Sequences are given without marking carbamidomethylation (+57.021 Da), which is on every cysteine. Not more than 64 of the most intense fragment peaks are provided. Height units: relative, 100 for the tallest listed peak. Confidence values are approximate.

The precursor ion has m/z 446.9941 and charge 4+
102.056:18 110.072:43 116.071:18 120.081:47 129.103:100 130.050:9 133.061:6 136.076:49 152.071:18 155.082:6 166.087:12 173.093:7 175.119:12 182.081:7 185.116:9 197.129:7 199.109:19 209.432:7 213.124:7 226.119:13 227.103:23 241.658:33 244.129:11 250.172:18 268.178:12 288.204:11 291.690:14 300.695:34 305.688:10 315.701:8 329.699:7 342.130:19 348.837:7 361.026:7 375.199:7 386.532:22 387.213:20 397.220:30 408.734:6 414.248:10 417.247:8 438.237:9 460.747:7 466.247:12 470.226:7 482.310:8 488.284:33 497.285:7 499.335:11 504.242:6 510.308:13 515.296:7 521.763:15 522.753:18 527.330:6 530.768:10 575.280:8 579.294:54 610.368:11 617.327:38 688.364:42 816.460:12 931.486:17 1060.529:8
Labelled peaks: [(288.204, "y2"), (417.247, "y3"), (488.284, "y4"), (617.327, "y5"), (688.364, "y6"), (816.460, "y7"), (408.734, "y7(2+)"), (931.486, "y8"), (466.247, "y8(2+)"), (1060.529, "y9"), (530.768, "y9(2+)"), (579.294, "y10(2+)"), (386.532, "y10(3+)"), (414.248, "b3"), (527.330, "b4"), (521.763, "y9-H2O(2+)"), (268.178, "b2-NH3"), (397.220, "b3-NH3"), (510.308, "b4-NH3"), (610.368, "b5-H2O"), (305.688, "b5-H2O(2+)"), (499.335, "a4"), (342.130, "internal PED"), (470.226, "internal PEDK"), (102.056, "imm E")]
Likeliest peptide: KREITPEDKAEAERL
Confidence in the match: 0.99
Elemental formula: C75H129N23O27
Bond coverage: 11 of 14
Measured neutral mass: 1783.947 Da

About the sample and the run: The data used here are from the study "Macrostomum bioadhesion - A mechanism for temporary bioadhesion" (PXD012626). This one is from Macrostomum lignano. The sample: strain: DV1; material: tail tissue; extract: deglycosylated. Proteolysis was carried out with Lys-N. Acquired on Q Exactive with HCD.